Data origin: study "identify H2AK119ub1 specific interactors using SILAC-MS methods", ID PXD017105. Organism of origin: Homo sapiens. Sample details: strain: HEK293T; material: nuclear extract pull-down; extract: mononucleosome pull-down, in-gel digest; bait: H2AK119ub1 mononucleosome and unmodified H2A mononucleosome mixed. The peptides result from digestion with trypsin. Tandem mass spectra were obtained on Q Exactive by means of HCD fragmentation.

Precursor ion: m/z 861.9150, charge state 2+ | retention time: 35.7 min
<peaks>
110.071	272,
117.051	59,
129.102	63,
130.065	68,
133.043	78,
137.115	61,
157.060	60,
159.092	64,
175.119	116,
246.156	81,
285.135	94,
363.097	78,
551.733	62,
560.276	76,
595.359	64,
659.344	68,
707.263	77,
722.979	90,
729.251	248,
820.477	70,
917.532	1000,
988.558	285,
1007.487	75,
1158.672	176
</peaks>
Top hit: C[+57.0215]SDSDGLAPPQH[+57.0215]LIR (confidence 70%)
Precursor neutral mass: 1721.815 Da
Annotated peaks: 917.53 y7, 988.56 y8, 110.07 immonium H, 1158.67 y10, 175.12 y1, 363.10 b3, 133.04 a1, 820.48 y6